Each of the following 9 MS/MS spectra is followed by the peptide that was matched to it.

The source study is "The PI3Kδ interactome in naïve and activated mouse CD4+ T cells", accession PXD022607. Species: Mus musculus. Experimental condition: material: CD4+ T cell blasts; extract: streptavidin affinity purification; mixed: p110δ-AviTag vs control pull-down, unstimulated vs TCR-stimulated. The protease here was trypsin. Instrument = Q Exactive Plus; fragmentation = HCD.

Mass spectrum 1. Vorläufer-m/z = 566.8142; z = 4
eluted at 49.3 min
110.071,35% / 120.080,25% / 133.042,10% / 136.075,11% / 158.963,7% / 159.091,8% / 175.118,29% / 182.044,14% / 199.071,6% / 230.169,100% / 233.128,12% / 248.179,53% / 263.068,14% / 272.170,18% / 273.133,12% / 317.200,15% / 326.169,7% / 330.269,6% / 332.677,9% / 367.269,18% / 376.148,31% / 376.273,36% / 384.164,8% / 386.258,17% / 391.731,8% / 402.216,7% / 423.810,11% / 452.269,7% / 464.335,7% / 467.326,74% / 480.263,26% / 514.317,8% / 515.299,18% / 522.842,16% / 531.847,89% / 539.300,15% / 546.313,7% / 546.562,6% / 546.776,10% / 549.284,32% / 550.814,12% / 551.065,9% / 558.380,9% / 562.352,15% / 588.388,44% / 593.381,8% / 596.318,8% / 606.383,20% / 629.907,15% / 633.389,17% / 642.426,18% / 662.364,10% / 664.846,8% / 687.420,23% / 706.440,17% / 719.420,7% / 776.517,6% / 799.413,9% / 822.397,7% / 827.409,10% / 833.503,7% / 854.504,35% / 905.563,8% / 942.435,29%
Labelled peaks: 376.27 (y1); 367.27 (y2^2); 423.81 (y3^2); 467.33 (y4^2); 531.85 (y5^2); 588.39 (y6^2); 719.42 (y8^2); 317.20 (b1); 480.26 (b2); 827.41 (b5); 942.44 (b6); 522.84 (y5-H2O^2); 687.42 (y8-CH4SO^2); 549.28 (b3-H2O); 452.27 (a2); 539.30 (a3); 799.41 (a5); 550.81 (p-CH4SO^4); 376.15 (internal-PYD); 558.38 (internal-SIK[+229.1629]); 136.08 (Imm-Y); 230.17 (cleaved tag); 551.07 (p-CH4SO^4 iso1)
Candidates:
1) [+229.1629]-SYSPYDM[+15.9949]LESIK[+229.1629]K[+229.1629] (very high)
Molecular formula: C94[13C]12H169N18[15N]3O30S
Cleavages seen: 10 of 12
Protein's organism: Mus musculus
Neutral mass: 2263.228 Da
Order not fixed by the main ion series: S3-Y5

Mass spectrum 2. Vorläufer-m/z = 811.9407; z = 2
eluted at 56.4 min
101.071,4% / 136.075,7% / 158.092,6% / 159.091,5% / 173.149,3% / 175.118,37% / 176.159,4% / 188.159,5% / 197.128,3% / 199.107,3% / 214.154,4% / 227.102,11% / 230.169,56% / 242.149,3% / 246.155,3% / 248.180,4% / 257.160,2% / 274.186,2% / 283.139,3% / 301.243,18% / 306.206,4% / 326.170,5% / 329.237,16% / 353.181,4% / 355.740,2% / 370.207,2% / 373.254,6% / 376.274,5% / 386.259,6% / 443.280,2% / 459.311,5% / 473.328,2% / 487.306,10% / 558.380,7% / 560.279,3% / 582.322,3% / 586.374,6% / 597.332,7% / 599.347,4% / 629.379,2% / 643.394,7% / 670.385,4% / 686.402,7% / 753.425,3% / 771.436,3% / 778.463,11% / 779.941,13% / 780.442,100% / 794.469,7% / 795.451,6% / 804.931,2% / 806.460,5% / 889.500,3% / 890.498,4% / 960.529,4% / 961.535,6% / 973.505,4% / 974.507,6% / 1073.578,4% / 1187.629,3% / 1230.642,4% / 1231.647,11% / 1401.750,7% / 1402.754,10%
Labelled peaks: 175.12 (y1); 274.19 (y2); 373.25 (y3); 599.35 (y5); 670.39 (y6); 329.24 (b1); 386.26 (b2); 487.31 (b3); 586.37 (b4); 643.39 (b5); 806.46 (b6); 158.09 (y1-NH3); 257.16 (y2-NH3); 582.32 (y5-NH3); 753.43 (y7-CH4SO); 973.51 (y9-CH4SO); 560.28 (y10-NH3^2); 1230.64 (y12-CH4SO); 889.50 (b7-CH4SO); 960.53 (b8-CH4SO); 301.24 (a1); 459.31 (a3); 558.38 (a4); 778.46 (a6); 779.94 (p-CH4SO^2); 326.17 (internal-PEV); 136.08 (Imm-Y); 230.17 (cleaved tag)
Candidates:
1) [+229.1629]-VGTVGYM[+15.9949]APEVVR (very high)
Molecular formula: C69[13C]4H120N17[15N]O21S
Cleavages seen: 11 of 12
Protein's organism: Mus musculus
Neutral mass: 1621.867 Da
Order not fixed by the main ion series: P9-E10

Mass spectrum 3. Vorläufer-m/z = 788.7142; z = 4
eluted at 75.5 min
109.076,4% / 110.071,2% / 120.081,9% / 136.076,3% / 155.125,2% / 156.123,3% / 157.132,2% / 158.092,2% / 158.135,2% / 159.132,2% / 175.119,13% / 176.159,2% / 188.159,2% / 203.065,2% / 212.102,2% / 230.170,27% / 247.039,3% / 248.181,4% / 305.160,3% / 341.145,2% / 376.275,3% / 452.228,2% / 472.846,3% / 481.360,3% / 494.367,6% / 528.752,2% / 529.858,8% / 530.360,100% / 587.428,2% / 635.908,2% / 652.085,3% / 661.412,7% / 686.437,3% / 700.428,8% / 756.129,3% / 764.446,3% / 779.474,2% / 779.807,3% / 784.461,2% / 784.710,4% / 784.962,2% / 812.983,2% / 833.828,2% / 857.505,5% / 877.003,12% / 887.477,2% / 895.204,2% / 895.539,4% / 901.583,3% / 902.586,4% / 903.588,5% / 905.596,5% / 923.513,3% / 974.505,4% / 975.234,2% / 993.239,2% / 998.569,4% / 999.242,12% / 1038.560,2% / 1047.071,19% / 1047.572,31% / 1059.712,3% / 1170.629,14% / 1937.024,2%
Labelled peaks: 175.12 (y1); 887.48 (y7); 974.51 (y8); 1170.63 (y10); 764.45 (y11^2); 877.00 (y13^2); 1047.07 (y16^2); 587.43 (b1); 472.85 (b2^2); 1059.71 (b3); 530.36 (b3^2); 635.91 (b5^2); 700.43 (b6^2); 812.98 (b8^2); 661.41 (b9^3); 779.47 (b13^3); 833.83 (b14^3); 857.51 (b15^3); 895.20 (b16^3); 993.24 (b18^3); 158.09 (y1-NH3); 305.16 (y2-NH3); 452.23 (y3-NH3); 1038.56 (y16-NH3^2); 784.46 (p-NH3^4); 212.10 (internal-PN); 341.15 (internal-PNE); 923.51 (internal-PNEPQK[+229.1629]); 120.08 (Imm-F); 136.08 (Imm-Y); 230.17 (cleaved tag); 779.81 (b13^3 iso1); 784.71 (p-NH3^4 iso1); 784.96 (p-NH3^4 iso2); 895.54 (b16^3 iso1); 1047.57 (y16^2 iso1)
Candidates:
1) [+229.1629]-K[+229.1629]K[+229.1629]DPNEPQK[+229.1629]PVSAYALFFR (very high)
Molecular formula: C136[13C]16H239N31[15N]4O36
Cleavages seen: 14 of 18
Neutral mass: 3150.828 Da
Order not fixed by the main ion series: P4-N5, P7-Q8, P10-V11

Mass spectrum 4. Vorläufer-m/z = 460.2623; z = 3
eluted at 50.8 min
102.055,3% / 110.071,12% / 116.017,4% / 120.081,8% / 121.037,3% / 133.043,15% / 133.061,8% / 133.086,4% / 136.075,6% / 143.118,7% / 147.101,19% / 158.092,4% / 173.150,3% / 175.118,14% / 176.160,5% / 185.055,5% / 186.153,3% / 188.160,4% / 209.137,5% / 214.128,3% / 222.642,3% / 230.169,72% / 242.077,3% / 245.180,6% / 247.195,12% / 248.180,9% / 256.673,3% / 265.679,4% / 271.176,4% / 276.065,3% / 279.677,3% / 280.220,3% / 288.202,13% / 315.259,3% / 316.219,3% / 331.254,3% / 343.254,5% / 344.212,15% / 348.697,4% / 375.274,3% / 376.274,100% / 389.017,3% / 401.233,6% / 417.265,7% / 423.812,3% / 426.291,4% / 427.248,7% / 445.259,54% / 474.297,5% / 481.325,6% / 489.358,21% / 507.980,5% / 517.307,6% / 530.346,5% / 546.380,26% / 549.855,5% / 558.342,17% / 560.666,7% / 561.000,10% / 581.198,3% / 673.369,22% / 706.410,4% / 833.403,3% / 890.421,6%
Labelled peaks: 376.27 (y1); 489.36 (y2); 245.18 (y2^2); 546.38 (y3); 706.41 (y4); 344.21 (b1); 445.26 (b2); 558.34 (b3); 673.37 (b4); 833.40 (b5); 890.42 (b6); 427.25 (b2-H2O); 316.22 (a1); 417.27 (a2); 530.35 (a3); 276.07 (internal-DC[+57.0215]); 133.04 (Imm-C(cam)); 230.17 (cleaved tag)
Candidates:
1) [+229.1629]-NTLDC[+57.0215]GLK[+229.1629] (very high)
Molecular formula: C53[13C]8H105N13[15N]2O18S
Cleavages seen: 7 of 7
Protein's organism: Mus musculus
Neutral mass: 1377.765 Da
Order not fixed by the main ion series: none

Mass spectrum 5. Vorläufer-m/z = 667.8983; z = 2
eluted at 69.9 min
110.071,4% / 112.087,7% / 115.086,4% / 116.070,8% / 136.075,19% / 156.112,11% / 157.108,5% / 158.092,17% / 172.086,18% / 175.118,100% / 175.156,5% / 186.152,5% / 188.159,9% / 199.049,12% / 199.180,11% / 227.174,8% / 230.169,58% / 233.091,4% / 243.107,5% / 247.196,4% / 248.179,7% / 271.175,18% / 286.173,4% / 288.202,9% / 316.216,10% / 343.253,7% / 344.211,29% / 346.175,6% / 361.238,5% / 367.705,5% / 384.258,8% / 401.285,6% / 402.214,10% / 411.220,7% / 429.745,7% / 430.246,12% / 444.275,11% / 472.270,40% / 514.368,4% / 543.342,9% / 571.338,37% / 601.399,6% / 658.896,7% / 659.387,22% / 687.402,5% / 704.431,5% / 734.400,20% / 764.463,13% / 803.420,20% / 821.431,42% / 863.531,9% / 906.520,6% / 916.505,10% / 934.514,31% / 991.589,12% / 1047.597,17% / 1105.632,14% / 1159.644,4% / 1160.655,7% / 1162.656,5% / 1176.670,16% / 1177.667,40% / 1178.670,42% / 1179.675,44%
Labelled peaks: 175.12 (y1); 288.20 (y2); 401.29 (y3); 514.37 (y4); 601.40 (y5); 764.46 (y6); 863.53 (y7); 991.59 (y8); 344.21 (b1); 472.27 (b2); 571.34 (b3); 734.40 (b4); 821.43 (b5); 934.51 (b6); 1047.60 (b7); 157.11 (y1-H2O); 158.09 (y1-NH3); 271.18 (y2-NH3); 384.26 (y3-NH3); 803.42 (b5-H2O); 916.51 (b6-H2O); 316.22 (a1); 444.28 (a2); 543.34 (a3); 906.52 (a6); 658.90 (p-H2O^2); 659.39 (p-NH3^2); 199.18 (internal-LL-CO); 227.17 (internal-LL); 112.09 (Imm-R-NH3); 136.08 (Imm-Y); 230.17 (cleaved tag)
Candidates:
1) [+229.1629]-NQVYSLLLR (very high)
Molecular formula: C58[13C]4H104N15[15N]O16
Cleavages seen: 8 of 8
Protein's organism: Mus musculus
Neutral mass: 1333.782 Da
Order not fixed by the main ion series: none

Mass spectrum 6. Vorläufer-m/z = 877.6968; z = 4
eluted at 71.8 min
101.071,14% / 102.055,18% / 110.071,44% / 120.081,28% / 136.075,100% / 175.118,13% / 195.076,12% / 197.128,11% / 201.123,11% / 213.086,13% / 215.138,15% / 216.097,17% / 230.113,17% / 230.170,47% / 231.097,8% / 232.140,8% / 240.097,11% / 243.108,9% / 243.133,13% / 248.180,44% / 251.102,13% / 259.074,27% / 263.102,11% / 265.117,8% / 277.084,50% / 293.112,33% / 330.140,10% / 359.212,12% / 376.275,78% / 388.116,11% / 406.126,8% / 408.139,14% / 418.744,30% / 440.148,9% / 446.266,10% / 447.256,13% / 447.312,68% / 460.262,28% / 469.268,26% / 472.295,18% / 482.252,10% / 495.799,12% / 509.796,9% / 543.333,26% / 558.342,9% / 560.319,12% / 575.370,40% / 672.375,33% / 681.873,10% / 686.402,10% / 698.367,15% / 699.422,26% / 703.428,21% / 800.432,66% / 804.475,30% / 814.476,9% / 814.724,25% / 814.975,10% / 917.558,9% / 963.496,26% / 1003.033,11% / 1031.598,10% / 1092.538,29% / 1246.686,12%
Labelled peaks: 376.28 (y1); 447.31 (y2); 575.37 (y3); 703.43 (y4); 804.48 (y5); 917.56 (y6); 1031.60 (y7); 1246.69 (y9); 359.21 (b1); 472.30 (b2); 543.33 (b3); 672.38 (b4); 800.43 (b5); 963.50 (b6); 1092.54 (b7); 558.34 (y3-NH3); 686.40 (y4-NH3); 197.13 (internal-LT-H2O); 201.12 (internal-LS); 215.14 (internal-LT); 216.10 (internal-SQ); 230.11 (internal-TQ); 243.11 (internal-QN); 243.13 (internal-EI); 259.07 (internal-EM[+15.9949]-H2O); 263.10 (internal-FD); 265.12 (internal-YE-CO); 277.08 (internal-EM[+15.9949]); 293.11 (internal-YE); 330.14 (internal-SQN); 388.12 (internal-EM[+15.9949]E-H2O); 406.13 (internal-EM[+15.9949]E); 408.14 (internal-DYE); 440.15 (internal-YEM[+15.9949]); 101.07 (Imm-Q); 102.06 (Imm-E); 120.08 (Imm-F); 136.08 (Imm-Y); 230.17 (cleaved tag)
Candidates:
1) [+229.1629]-ELAEQYEM[+15.9949]EIFDYELLSQNLTQQAK[+229.1629] (very high)
Molecular formula: C150[13C]8H245N33[15N]2O52S
Cleavages seen: 15 of 24
Protein's organism: Mus musculus
Neutral mass: 3506.758 Da
Order not fixed by the main ion series: M8-L16, S17-Q18

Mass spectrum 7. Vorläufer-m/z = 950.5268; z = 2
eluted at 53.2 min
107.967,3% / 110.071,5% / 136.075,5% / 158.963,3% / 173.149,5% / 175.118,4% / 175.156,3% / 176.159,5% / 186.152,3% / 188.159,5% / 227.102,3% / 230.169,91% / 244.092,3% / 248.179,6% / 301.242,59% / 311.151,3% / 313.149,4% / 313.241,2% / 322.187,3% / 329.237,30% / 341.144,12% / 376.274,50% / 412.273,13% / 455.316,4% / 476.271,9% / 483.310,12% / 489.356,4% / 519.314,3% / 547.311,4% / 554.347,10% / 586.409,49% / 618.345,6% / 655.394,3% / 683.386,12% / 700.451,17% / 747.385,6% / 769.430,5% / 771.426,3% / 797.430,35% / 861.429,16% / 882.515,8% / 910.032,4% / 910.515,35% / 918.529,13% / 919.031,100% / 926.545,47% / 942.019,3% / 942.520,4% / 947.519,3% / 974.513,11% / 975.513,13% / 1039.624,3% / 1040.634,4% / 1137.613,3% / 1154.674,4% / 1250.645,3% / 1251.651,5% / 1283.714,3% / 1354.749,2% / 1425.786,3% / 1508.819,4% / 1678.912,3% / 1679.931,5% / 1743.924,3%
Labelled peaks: 376.27 (y1); 489.36 (y2); 586.41 (y3); 700.45 (y4); 926.55 (y6); 1039.62 (y7); 329.24 (b1); 476.27 (b2); 547.31 (b3); 618.35 (b4); 747.39 (b5); 861.43 (b6); 974.51 (b7); 412.27 (b2-CH4SO); 483.31 (b3-CH4SO); 554.35 (b4-CH4SO); 683.39 (b5-CH4SO); 797.43 (b6-CH4SO); 910.52 (b7-CH4SO); 1250.65 (b10-CH4SO); 301.24 (a1); 519.31 (a3); 918.53 (p-CH4SO^2); 942.02 (p-NH3^2); 341.14 (internal-PEN); 230.17 (cleaved tag); 942.52 (p-NH3^2 iso1); 975.51 (b7 iso1); 1251.65 (b10-CH4SO iso1)
Candidates:
1) [+229.1629]-VM[+15.9949]AAENIPENPLK[+229.1629] (very high)
Molecular formula: C78[13C]8H144N18[15N]2O25S
Cleavages seen: 11 of 12
Protein's organism: Mus musculus
Neutral mass: 1899.039 Da
Order not fixed by the main ion series: P8-E9

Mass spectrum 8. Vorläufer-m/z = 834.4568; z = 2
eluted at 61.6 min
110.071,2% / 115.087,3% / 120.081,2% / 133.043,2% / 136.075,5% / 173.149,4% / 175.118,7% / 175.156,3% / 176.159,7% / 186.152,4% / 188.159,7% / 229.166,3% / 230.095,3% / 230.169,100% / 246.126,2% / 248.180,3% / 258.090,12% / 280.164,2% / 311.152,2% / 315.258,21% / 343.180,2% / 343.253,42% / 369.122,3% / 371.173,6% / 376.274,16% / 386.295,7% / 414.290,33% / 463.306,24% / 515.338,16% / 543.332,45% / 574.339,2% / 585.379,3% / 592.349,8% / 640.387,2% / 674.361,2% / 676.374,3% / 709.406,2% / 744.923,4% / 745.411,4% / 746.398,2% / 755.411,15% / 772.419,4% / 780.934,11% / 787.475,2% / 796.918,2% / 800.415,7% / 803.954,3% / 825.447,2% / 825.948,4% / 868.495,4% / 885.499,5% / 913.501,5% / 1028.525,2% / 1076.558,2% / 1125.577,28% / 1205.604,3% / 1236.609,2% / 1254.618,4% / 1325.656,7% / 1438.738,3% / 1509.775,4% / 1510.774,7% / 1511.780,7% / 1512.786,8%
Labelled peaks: 376.27 (y1); 463.31 (y2); 592.35 (y3); 755.41 (y4); 868.50 (y5); 1028.53 (y6); 1125.58 (y7); 1254.62 (y8); 1325.66 (y9); 343.25 (b1); 414.29 (b2); 543.33 (b3); 640.39 (b4); 800.42 (b5); 913.50 (b6); 1076.56 (b7); 1205.60 (b8); 574.34 (y3-H2O); 1236.61 (y8-H2O); 315.26 (a1); 386.30 (a2); 515.34 (a3); 772.42 (a5); 885.50 (a6); 825.45 (p-H2O^2); 825.95 (p-NH3^2); 230.10 (internal-PC[+57.0215]-CO); 258.09 (internal-PC[+57.0215]); 371.17 (internal-PC[+57.0215]I); 133.04 (Imm-C(cam)); 136.08 (Imm-Y); 230.17 (cleaved tag)
Candidates:
1) [+229.1629]-LAEPC[+57.0215]IYESK[+229.1629] (very high)
Molecular formula: C69[13C]8H124N14[15N]2O22S
Cleavages seen: 9 of 9
Protein's organism: Mus musculus
Neutral mass: 1666.899 Da
Order not fixed by the main ion series: none

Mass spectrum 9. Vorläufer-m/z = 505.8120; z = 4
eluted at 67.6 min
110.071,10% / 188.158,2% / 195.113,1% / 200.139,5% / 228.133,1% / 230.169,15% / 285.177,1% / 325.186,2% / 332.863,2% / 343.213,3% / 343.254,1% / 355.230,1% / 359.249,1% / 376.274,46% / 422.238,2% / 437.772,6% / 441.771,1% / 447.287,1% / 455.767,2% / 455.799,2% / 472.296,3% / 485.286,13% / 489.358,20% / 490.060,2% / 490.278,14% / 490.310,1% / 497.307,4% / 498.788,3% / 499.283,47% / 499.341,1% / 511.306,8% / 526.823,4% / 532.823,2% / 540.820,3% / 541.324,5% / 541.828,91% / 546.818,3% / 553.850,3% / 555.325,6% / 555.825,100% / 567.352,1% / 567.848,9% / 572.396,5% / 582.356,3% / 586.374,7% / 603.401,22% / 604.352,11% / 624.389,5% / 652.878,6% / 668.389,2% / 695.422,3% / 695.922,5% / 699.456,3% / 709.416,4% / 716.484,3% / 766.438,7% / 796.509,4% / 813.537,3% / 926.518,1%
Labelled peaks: 376.27 (y1); 489.36 (y2); 603.40 (y3); 716.48 (y4); 813.54 (y5); 455.80 (y6^2); 343.25 (b1); 472.30 (b2); 343.21 (b4^2); 455.77 (b7^2); 499.28 (b8^2); 555.83 (b9^2); 604.35 (b10^2); 652.88 (b11^2); 709.42 (b12^2); 766.44 (b13^2); 359.25 (y1-NH3); 586.37 (y3-NH3); 699.46 (y4-NH3); 796.51 (y5-NH3); 447.29 (y6-NH3^2); 511.31 (b3-H2O); 668.39 (b4-NH3); 490.28 (b8-H2O^2); 546.82 (b9-H2O^2); 195.11 (internal-PP); 200.14 (internal-LN-CO); 228.13 (internal-LN); 325.19 (internal-PLN); 422.24 (internal-PPLN); 230.17 (cleaved tag)
Candidates:
1) [+229.1629]-IEGRPGASLPPLNLK[+229.1629] (very high)
Molecular formula: C86[13C]8H160N22[15N]2O24
Cleavages seen: 11 of 14
Neutral mass: 2019.219 Da
Order not fixed by the main ion series: G3-R4, P5-A7